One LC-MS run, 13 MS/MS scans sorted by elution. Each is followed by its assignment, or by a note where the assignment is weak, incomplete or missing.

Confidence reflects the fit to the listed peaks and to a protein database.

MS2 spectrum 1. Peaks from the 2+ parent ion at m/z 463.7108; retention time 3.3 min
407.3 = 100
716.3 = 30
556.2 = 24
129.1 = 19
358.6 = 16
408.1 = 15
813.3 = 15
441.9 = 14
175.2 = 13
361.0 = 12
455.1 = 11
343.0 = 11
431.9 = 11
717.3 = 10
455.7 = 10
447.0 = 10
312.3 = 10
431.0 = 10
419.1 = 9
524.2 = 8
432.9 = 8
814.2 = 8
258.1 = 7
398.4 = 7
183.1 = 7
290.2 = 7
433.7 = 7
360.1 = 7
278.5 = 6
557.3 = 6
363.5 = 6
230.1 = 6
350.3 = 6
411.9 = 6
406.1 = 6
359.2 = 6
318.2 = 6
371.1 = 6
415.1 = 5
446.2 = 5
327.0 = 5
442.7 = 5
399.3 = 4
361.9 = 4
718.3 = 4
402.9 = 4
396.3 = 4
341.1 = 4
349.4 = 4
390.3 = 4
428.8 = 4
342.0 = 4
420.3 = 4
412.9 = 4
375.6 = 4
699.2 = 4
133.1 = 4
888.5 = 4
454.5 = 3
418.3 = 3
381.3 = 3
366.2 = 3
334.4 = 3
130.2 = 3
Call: LPC[Carbamidomethyl]HEN[Deamidated]R (confidence 0.99)
Calculated mass: 925.4076 Da | Precursor error: -0.6 ppm | Share of listed intensity explained: 44% | Cleavages seen: 6 of 6 | Source protein: Isoform C of Fibulin-1 (FBLN1, P23142-4)
What each peak is:
- 175.2: y1
- 183.1: a2
- 290.2: y2
- 358.6: y5²⁺
- 371.1: b3
- 407.3: y6²⁺
- 419.1: y3
- 556.2: y4
- 557.3: y4 M+1
- 699.2: y5-NH3
- 716.3: y5
- 717.3: y5 M+1
- 813.3: y6
- 814.2: y6 M+1

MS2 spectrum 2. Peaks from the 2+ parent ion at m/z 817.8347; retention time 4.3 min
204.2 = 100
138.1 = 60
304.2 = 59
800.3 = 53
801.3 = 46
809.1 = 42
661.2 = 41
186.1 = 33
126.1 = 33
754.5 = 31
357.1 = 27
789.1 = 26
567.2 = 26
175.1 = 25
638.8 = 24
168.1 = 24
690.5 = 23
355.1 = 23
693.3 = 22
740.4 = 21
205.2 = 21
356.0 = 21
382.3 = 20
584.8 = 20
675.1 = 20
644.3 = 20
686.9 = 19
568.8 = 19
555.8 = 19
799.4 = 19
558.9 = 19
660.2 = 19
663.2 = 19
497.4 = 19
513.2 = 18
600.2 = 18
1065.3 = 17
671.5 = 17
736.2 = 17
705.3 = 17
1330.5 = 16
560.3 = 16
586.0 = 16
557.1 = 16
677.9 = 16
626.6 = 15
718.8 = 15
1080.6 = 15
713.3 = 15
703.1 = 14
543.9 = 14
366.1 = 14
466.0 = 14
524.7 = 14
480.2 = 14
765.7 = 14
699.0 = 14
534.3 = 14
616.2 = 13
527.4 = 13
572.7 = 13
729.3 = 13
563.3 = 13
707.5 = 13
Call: RPAGDSEEEEDDER with an M+1 precursor (confidence 0.99)
Calculated mass: 1632.6500 Da | Share of listed intensity explained: 15% | Cleavages seen: 7 of 13 | Source protein: Transmembrane protein 132D (TMEM132D, Q14C87)
What each peak is:
- 175.1: y1
- 304.2: y2
- 382.3: b4
- 480.2: b5-NH3
- 497.4: b5
- 534.3: y4
- 567.2: b6-NH3
- 663.2: y5
- 713.3: b7
- 1330.5: b12

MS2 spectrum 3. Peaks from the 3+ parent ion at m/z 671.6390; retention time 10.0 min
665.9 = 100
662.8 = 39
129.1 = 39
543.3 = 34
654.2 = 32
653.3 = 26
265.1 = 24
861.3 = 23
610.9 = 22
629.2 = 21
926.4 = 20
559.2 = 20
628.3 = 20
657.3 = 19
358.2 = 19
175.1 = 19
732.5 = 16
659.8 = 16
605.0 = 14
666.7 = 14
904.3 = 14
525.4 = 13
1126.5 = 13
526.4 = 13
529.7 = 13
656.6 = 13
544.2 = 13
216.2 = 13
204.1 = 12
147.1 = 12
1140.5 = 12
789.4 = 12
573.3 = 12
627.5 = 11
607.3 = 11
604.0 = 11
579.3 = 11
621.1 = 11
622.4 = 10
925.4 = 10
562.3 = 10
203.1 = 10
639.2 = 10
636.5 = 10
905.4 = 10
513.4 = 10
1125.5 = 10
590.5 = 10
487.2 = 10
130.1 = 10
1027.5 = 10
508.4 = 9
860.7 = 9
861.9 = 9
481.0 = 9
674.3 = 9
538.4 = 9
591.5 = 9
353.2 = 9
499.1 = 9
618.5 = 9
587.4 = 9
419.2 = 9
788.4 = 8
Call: EYGSLKDSTKDDN[Deamidated]SNPGGK (confidence 0.90); else EYGSLKDSTKDDNSN[Deamidated]PGGK (confidence 0.10)
The peaks do not settle the modification site.
Calculated mass: 2011.8971 Da | Precursor error: -0.9 ppm | Share of listed intensity explained: 33% | Cleavages seen: 10 of 18 | Source protein: Secretogranin-3 (SCG3, Q8WXD2)
What each peak is for the leading candidate:
- 129.1: y1-H2O
- 147.1: y1
- 204.1: y2
- 265.1: a2
- 358.2: y4
- 419.2: b4-H2O
- 559.2: y6
- 610.9: y12²⁺
- 665.9: precursor-H2O³⁺
- 674.3: y7
- 732.5: y14²⁺
- 789.4: y8
- 861.3: y17²⁺
- 904.3: y9

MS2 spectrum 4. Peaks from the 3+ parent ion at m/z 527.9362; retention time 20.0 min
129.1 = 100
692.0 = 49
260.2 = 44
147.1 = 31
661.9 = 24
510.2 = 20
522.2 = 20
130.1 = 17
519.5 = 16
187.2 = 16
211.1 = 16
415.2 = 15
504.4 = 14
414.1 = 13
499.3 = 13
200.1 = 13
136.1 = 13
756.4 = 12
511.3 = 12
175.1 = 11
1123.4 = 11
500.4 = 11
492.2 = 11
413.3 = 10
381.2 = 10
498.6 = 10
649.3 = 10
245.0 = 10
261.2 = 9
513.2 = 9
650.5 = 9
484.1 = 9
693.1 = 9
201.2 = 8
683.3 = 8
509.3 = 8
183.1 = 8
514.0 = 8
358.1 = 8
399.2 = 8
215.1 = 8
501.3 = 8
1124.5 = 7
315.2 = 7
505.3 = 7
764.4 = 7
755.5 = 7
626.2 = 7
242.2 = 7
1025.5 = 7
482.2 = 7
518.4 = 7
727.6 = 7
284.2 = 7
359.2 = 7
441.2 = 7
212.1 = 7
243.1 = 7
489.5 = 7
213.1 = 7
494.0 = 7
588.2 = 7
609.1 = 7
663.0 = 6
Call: AKDQ[Deamidated]LTC[Carbamidomethyl]NKFDLK (confidence 0.95)
Calculated mass: 1580.7868 Da | Precursor error: -0.0 ppm | Share of listed intensity explained: 41% | Cleavages seen: 7 of 12 | Source protein: Complement C3 (C3, P01024)
What each peak is:
- 129.1: y1-H2O
- 147.1: y1
- 183.1: b2-NH3
- 200.1: b2
- 242.2: y2-H2O
- 260.2: y2
- 315.2: b3
- 358.1: y3-NH3
- 513.2: y8²⁺
- 522.2: y4
- 661.9: b11²⁺
- 692.0: y11²⁺
- 764.4: y6
- 1025.5: y8

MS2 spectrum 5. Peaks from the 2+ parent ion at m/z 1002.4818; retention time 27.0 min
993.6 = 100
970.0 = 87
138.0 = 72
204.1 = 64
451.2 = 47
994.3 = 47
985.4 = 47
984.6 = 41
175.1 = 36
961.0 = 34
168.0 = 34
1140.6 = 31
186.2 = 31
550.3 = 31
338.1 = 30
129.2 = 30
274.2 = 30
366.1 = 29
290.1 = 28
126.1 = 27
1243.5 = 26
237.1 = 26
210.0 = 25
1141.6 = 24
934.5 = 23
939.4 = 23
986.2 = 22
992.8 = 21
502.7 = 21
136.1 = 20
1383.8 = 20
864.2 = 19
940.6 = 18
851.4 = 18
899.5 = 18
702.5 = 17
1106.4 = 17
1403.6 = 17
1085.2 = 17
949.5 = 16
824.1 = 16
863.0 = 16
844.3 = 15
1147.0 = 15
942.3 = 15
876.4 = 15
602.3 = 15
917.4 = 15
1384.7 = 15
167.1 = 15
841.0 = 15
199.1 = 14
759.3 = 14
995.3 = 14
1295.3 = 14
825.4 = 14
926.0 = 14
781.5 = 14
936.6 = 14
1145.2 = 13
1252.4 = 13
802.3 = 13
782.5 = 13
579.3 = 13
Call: KYNSQNQ[Deamidated]SNNQFVLYR (confidence 0.40); else KYNSQNQSNN[Deamidated]QFVLYR (confidence 0.15); else KYNSQNQSN[Deamidated]NQFVLYR (confidence 0.10); else KYNSQN[Deamidated]QSNNQFVLYR (confidence 0.10); else anything else (confidence 0.25)
The peaks do not settle the modification site.
What each peak is for the leading candidate:
- 136.1: imm. Y
- 175.1: y1
- 274.2: b2-H2O
- 338.1: y2
- 451.2: y3
- 550.3: y4
- 939.4: y7
- 993.6: precursor-H2O²⁺
- 994.3: precursor-NH3²⁺
- 1140.6: y9
- 1141.6: y9 M+1
- 1383.8: y11
- 1384.7: y11 M+1

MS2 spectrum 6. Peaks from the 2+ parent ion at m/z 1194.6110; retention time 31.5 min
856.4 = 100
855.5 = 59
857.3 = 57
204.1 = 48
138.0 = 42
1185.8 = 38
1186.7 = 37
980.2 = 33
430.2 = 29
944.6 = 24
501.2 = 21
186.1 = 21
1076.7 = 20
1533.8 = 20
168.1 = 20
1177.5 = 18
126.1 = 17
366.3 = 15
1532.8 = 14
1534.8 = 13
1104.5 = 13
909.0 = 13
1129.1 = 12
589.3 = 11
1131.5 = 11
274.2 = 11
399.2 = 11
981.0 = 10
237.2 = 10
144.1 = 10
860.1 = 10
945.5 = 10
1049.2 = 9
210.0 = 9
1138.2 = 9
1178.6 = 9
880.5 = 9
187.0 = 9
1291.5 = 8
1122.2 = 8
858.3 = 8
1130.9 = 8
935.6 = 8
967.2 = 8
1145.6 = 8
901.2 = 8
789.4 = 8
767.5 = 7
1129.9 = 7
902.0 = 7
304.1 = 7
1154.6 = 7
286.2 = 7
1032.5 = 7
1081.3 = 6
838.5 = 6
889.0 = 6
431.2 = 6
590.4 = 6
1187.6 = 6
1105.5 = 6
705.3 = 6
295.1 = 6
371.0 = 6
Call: NILDRQDPPSVVVTSHQ[Deamidated]APGEK (confidence 0.50); else anything else (confidence 0.50)
What each peak is:
- 210.0: b2-H2O
- 430.2: y4
- 431.2: y4 M+1
- 501.2: y5
- 838.5: b7-NH3
- 855.5: b7
- 889.0: y17²⁺
- 944.6: b17²⁺
- 967.2: y18²⁺
- 980.2: b18²⁺
- 1032.5: b9-NH3
- 1081.3: y20²⁺
- 1185.8: precursor-H2O²⁺
- 1533.8: y15

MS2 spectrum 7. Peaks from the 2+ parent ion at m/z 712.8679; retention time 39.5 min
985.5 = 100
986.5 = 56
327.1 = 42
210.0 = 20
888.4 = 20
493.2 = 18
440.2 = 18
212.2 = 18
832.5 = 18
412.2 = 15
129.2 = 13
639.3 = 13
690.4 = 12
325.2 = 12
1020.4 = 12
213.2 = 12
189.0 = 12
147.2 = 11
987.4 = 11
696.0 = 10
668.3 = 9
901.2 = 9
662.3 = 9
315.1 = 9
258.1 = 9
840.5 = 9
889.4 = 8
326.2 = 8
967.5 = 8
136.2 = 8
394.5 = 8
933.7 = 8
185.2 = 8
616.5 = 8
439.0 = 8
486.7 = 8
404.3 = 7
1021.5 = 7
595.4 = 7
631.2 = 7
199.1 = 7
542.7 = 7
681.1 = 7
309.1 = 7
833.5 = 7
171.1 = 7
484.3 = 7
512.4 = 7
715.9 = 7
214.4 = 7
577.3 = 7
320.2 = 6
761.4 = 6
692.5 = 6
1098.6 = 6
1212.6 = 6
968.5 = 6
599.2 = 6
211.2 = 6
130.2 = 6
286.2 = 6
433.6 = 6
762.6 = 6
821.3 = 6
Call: N[Deamidated]PNLPPETVDSLK (confidence 0.75); else NPN[Deamidated]LPPETVDSLK (confidence 0.25)
The peaks do not settle the modification site.
Source protein: Apolipoprotein D (APOD, P05090)
What each peak is for the leading candidate:
- 129.2: y1-H2O
- 147.2: y1
- 185.2: a2
- 309.1: b3-H2O
- 327.1: b3
- 412.2: a4
- 440.2: b4
- 493.2: y9²⁺
- 616.5: b6-H2O
- 662.3: y6
- 888.4: y8
- 889.4: y8 M+1
- 967.5: y9-H2O
- 985.5: y9
- 986.5: y9 M+1
- 1098.6: y10
- 1212.6: y11

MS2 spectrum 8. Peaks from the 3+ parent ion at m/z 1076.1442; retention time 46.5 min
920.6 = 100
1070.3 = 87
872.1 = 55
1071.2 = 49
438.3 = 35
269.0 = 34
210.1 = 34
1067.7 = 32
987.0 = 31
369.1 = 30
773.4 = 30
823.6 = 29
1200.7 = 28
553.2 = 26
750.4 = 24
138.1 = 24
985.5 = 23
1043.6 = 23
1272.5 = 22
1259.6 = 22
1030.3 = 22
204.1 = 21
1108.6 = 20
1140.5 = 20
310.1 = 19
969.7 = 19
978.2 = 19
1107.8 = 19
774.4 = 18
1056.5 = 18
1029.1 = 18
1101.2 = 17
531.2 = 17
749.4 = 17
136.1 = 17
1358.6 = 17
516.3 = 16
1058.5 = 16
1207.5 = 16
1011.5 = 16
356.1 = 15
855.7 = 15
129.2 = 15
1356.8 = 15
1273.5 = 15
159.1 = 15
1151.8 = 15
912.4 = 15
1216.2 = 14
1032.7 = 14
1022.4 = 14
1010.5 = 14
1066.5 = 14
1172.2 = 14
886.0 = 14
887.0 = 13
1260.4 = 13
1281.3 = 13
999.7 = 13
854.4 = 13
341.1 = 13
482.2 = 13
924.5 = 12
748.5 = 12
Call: RPDIQYPDATDEDITSHMESEELN[Deamidated]GAYK with an M+1 precursor (confidence 0.90)
Calculated mass: 3224.4092 Da | Share of listed intensity explained: 30% | Cleavages seen: 16 of 27 | Source protein: Osteopontin (SPP1, P10451)
What each peak is:
- 136.1: imm. Y
- 310.1: y2
- 341.1: a3
- 369.1: b3
- 438.3: y4
- 482.2: b4
- 553.2: y5
- 748.5: y13²⁺
- 773.4: b6
- 774.4: b6 M+1
- 855.7: y15²⁺
- 924.5: y8
- 978.2: b17²⁺
- 985.5: b8
- 1011.5: y9
- 1043.6: b18²⁺
- 1056.5: b9
- 1140.5: y10
- 1151.8: b20²⁺
- 1216.2: b21²⁺
- 1272.5: b11
- 1273.5: b11 M+1

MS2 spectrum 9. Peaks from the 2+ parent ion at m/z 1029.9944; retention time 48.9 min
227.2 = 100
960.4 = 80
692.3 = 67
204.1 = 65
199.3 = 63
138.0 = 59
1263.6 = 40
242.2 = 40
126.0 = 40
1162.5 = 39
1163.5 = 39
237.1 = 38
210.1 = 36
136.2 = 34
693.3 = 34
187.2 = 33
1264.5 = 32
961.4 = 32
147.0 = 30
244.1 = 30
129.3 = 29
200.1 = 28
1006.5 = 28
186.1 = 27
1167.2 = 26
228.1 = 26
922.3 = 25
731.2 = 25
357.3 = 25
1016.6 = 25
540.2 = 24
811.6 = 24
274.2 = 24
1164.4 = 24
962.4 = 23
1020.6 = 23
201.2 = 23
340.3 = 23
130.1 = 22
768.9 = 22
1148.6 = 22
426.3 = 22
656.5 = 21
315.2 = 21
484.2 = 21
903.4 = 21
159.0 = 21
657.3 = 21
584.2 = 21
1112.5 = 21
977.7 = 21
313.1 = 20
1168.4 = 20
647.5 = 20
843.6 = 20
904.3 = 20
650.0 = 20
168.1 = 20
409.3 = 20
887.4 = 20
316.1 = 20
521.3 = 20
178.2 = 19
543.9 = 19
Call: LLIQAEQTSDGPNPCDMVK (confidence 0.90)
Calculated mass: 2057.9762 Da | Precursor error: -0.9 ppm | Share of listed intensity explained: 30% | Cleavages seen: 8 of 18 | Source protein: Voltage-dependent calcium channel subunit alpha-2/delta-1 (CACNA2D1, P54289)
What each peak is:
- 147.0: y1
- 199.3: a2
- 227.2: b2
- 340.3: b3
- 521.3: b5-H2O
- 692.3: y6
- 693.3: y6 M+1
- 903.4: y8
- 960.4: y9
- 961.4: y9 M+1
- 1162.5: y11
- 1263.6: y12
- 1264.5: y12 M+1

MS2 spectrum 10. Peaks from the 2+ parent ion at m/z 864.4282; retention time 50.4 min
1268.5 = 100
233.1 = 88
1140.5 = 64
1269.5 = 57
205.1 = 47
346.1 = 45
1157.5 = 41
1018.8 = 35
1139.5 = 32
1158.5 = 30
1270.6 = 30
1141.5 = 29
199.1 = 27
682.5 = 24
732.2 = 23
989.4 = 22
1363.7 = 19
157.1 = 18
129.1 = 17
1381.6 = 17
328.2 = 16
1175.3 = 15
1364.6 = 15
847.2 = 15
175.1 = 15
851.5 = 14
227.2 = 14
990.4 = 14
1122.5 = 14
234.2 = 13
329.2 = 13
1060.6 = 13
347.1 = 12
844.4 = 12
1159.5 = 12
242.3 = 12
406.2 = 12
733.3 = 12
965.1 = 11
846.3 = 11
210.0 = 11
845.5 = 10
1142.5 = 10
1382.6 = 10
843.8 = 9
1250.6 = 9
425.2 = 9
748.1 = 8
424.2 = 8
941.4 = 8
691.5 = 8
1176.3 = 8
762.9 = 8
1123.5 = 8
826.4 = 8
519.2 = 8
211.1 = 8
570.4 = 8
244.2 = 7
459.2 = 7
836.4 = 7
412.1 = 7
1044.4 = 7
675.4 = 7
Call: unassigned

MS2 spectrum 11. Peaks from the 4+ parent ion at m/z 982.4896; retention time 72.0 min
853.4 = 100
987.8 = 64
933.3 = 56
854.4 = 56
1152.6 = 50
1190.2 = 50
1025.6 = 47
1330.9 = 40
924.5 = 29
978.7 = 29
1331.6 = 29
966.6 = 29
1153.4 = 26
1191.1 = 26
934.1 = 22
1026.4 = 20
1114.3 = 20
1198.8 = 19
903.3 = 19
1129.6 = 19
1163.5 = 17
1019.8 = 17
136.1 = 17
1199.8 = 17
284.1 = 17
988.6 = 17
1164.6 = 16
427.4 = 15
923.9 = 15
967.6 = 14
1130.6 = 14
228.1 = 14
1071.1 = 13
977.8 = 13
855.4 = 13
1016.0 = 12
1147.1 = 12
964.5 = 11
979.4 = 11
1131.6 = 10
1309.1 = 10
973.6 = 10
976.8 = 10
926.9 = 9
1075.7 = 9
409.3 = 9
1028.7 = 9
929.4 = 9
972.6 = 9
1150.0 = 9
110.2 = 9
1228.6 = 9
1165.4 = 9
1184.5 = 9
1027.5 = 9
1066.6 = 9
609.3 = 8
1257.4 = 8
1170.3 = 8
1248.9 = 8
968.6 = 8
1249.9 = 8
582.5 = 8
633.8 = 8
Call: ASSIIDELFQDRFFTREPQDTYHYLPFSLPHR with an M+1 precursor (confidence 0.90)
Calculated mass: 3924.9224 Da | Share of listed intensity explained: 52% | Cleavages seen: 11 of 31 | Source protein: Clusterin (CLU, P10909)
What each peak is:
- 110.2: imm. H
- 136.1: imm. Y
- 228.1: b3-H2O
- 409.3: y3
- 427.4: y7²⁺
- 609.3: y5
- 633.8: y10²⁺
- 853.4: y7
- 854.4: y7 M+1
- 903.3: y21³⁺
- 933.3: b23³⁺
- 966.6: y8
- 967.6: y8 M+1
- 977.8: precursor-H2O⁴⁺
- 987.8: b24³⁺
- 1025.6: b25³⁺
- 1028.7: b17²⁺
- 1071.1: y25³⁺
- 1129.6: y9
- 1130.6: y9 M+1
- 1152.6: y27³⁺
- 1198.8: b20²⁺
- 1330.9: b22²⁺

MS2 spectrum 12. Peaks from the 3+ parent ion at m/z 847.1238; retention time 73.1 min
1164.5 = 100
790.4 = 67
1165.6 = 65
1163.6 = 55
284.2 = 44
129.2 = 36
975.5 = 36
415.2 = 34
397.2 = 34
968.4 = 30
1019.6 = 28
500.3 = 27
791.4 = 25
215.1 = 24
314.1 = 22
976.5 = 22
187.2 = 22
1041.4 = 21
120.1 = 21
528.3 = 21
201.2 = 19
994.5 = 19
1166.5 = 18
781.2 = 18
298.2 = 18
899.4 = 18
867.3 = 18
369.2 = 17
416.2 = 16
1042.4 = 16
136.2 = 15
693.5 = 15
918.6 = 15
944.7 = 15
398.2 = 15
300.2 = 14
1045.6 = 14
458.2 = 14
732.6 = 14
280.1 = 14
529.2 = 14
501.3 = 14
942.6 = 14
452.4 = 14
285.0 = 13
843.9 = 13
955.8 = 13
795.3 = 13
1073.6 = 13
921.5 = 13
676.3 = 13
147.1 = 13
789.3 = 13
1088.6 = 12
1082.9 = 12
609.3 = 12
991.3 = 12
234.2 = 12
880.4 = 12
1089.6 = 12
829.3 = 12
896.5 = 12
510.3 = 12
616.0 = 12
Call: no peptide assigned

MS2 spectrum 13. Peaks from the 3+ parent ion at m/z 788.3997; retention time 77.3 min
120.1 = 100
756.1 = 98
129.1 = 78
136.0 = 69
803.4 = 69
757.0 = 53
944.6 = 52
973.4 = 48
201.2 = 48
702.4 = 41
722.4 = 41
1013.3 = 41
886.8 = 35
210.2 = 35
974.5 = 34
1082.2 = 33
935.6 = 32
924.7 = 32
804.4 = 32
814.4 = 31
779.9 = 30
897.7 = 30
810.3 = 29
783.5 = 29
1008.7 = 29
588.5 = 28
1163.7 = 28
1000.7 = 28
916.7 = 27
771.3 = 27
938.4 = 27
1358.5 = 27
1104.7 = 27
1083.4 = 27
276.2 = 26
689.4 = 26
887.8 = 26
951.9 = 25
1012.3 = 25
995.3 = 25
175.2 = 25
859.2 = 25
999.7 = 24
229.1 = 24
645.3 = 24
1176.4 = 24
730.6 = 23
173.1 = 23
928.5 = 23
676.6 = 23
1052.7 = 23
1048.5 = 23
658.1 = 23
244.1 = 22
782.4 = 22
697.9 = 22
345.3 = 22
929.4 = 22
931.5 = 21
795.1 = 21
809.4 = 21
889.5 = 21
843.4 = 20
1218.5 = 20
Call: AEFQDALEKLNMGITDLQ[Deamidated]GLR (confidence 0.95)
Calculated mass: 2362.1839 Da | Precursor error: -2.8 ppm | Share of listed intensity explained: 36% | Cleavages seen: 14 of 20
What each peak is:
- 120.1: imm. F
- 173.1: a2 or y3²⁺
- 175.2: y1
- 201.2: b2
- 345.3: y3
- 702.4: y6
- 730.6: y13²⁺
- 782.4: precursor-H2O³⁺
- 795.1: y14²⁺
- 803.4: y7
- 804.4: y7 M+1
- 886.8: y16²⁺
- 916.7: y8
- 944.6: y17²⁺
- 973.4: y9
- 974.5: y9 M+1
- 999.7: y18-H2O²⁺
- 1008.7: y18²⁺
- 1082.2: y19²⁺
- 1104.7: y10
- 1218.5: y11

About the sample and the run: Sample: Homo sapiens. The study asks whether pregnancy-related proteins in cerebrospinal fluid are associated with preeclampsia. CSF collected at spinal anesthesia from preeclamptic women, normotensive pregnant women and non-pregnant women was compared by label-free proteomics. Recorded for this sample: material: cerebrospinal fluid. Peptides were generated by digestion with trypsin. The mass spectrometer used was Orbitrap Fusion Lumos, with HCD as the fragmentation method. Fragments were measured at unit resolution, so match them within 0.5 m/z.